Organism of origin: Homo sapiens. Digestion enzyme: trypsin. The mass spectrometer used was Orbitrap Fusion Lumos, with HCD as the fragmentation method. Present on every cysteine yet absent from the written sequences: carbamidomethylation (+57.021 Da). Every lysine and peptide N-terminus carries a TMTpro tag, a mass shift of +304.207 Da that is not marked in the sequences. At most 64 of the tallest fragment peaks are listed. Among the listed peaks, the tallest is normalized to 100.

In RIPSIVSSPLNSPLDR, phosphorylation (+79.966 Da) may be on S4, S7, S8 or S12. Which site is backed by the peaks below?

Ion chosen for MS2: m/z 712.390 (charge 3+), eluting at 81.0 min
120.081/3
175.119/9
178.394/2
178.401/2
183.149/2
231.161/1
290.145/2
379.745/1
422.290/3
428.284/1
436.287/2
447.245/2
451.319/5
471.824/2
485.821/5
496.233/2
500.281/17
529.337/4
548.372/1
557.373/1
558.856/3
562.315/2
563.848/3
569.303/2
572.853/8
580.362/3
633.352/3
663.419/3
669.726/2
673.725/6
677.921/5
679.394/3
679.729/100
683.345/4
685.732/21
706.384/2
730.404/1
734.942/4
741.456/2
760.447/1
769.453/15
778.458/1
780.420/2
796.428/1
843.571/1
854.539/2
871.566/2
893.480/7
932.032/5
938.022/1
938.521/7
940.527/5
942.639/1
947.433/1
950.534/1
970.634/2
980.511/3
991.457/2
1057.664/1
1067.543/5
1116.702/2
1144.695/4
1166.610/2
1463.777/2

Position of the modification: S12. Written out: RIPSIVSSPLNS[Phospho]PLDR. Ion evidence (b8++ at 572.853, b10++ at 677.921 and b11++ at 734.942) fits S12, not S8. Evidence: b8++ at 572.853, b10++ at 677.921 and b11++ at 734.942. Fits S12. Does not fit S7. b6++ at 485.821, b8++ at 572.853 and b10++ at 677.921: consistent with S12, not with S4.

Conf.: 0.99
Annotation: y1+ at 175.119 | y2+ at 290.145 | y4+ at 500.281 | y8+ at 991.457 | y8++ at 496.233 | b1++ at 231.161 | b4++ at 379.745 | b5+ at 871.566 | b5++ at 436.287 | b6+ at 970.634 | b6++ at 485.821 | b7+ at 1057.664 | b7++ at 529.337 | b8+ at 1144.695 | b8++ at 572.853 | b10++ at 677.921 | b11++ at 734.942 | y5-H3PO4+ at 569.303 | y6-H3PO4+ at 683.345 | y7-H3PO4+ at 796.428 | y8-H3PO4+ at 893.480 | y8-H3PO4++ at 447.245 | y9-H3PO4+ at 980.511 | y10-H3PO4+ at 1067.543 | y11-H3PO4+ at 1166.610 | y14-H3PO4+ at 1463.777 | b2-NH3+ at 557.373 | b4-NH3+ at 741.456 | b5-NH3+ at 854.539 | b8-H2O++ at 563.848 | b12-H3PO4++ at 769.453 | b15-H3PO4++ at 932.032 | a5+ at 843.571 | a6+ at 942.639 | a8+ at 1116.702 | precursor-H3PO4+++ at 679.729 | precursor-H2O+++ at 706.384